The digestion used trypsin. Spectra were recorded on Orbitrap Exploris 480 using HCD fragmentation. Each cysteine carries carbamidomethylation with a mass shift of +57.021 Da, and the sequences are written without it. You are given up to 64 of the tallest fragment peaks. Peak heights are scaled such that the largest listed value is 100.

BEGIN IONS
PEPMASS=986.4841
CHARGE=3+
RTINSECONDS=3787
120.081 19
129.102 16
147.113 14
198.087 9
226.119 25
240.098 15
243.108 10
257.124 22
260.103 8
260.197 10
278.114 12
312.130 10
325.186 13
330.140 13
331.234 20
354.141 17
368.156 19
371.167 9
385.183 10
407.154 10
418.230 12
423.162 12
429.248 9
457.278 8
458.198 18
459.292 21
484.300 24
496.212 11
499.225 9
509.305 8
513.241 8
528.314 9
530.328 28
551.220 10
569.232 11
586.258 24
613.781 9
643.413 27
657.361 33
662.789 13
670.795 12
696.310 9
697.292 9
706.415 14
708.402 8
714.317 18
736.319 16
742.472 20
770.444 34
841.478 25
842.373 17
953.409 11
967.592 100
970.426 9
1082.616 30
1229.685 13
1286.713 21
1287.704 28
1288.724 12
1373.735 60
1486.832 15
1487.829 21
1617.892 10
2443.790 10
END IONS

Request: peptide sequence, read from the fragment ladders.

The precursor m/z of 986.4841 at charge 3+ translates to a neutral mass of 2956.430 Da.

From the C-terminus, the y series, with water plus one proton (19.018) as its origin:
y1 147.113: +128.095 = K
y2 260.197: +113.084 = L/I
y3 331.234: +71.037 = A
y4 459.292: +128.058 = Q
y5 530.328: +71.036 = A
y6 643.413: +113.085 = L/I
y7 742.472: +99.059 = V
y9 967.592: +225.120 = possibly P + Q (order not shown)
y10 1082.616: +115.024 = D
y11 1229.685: +147.069 = F
y12 1286.713: +57.028 = G
y13 1373.735: +87.022 = S
y14 1486.832: +113.097 = L/I
Gap from the last y ion to MH+: 1470.61 = residues not identified by this step

b ladder, read from the N-terminal end, beginning with a proton (1.007):
b 330.140: +329.133 = residues not identified by this step
b 458.198: +128.058 = Q
b 586.258: +128.060 = Q
b 714.317: +128.059 = Q
b 842.373: +128.056 = Q
b 970.426: +128.053 = Q

Between the cleavages of b 970.426 and y 1486.832, by the precursor mass: 501.19 = residues not identified by this step

That gives [329.133]QQQQQ[501.19]LSGFD[225.120]VLAQALK; these steps do not settle the rest. Mass does not tell L from I, so L stands for either.

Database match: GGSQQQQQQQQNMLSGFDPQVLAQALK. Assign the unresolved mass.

- GGSQ: calculated 329.134, observed 329.133
- QQNM: calculated 501.201, observed 501.19
- PQ: calculated 225.111, observed 225.120
The peptide's calculated mass is 2956.446 Da.

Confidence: 99%
Marked peaks:
y1 147.113
y2 260.197
y3 331.234
y4 459.292
y5 530.328
y6 643.413
y7 742.472
y9 967.592
y9 2+ 484.300
y10 1082.616
y11 1229.685
y12 1286.713
y13 1373.735
y14 1486.832
b4 330.140
b5 458.198
b6 586.258
b7 714.317
b8 842.373
b9 970.426
y1-H2O 129.102
b4-H2O 312.130
b6-NH3 569.232
b7-H2O 696.310
b7-NH3 697.292
b9-NH3 953.409
internal PQ 226.119
internal QN 243.108
internal QQ 257.124
internal PQV 325.186
internal QQN 371.167
internal QQQ 385.183
internal SGFD 407.154
internal QQQN 499.225
internal PQVLA 509.305
internal QQQQ 513.241
imm F 120.081
y14 iso1 1487.829